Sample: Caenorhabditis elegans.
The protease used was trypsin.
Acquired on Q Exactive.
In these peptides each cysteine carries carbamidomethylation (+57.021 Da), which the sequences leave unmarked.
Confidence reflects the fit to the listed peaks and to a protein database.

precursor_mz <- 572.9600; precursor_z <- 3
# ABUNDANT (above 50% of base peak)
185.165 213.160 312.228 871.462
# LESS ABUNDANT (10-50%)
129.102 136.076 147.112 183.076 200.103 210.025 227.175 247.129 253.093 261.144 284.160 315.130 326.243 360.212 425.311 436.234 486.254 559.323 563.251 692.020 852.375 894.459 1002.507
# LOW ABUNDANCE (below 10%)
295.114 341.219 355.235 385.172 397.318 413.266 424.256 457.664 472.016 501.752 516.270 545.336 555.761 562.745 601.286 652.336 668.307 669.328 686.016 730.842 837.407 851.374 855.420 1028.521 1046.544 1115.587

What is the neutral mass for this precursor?
The neutral mass is 1715.858 Da, from (m/z − 1.00728) × 3.

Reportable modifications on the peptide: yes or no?
No modification to report.

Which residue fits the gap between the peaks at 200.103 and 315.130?
For a gap of 115.027, the match is aspartate (D), with residue mass 115.027.

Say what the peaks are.
y4 545.336
y7 +PND 871.462
y7++ 436.234
y8 +M 1002.507
y8++ 501.752
y9 +L 1115.587
y11++ +ST 652.336
b2 +AQ 200.103
b3 +D 315.130
b2-NH3 183.076
internal DLKE 486.254

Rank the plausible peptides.
1) AQDVSTLMPNDLKER 0.99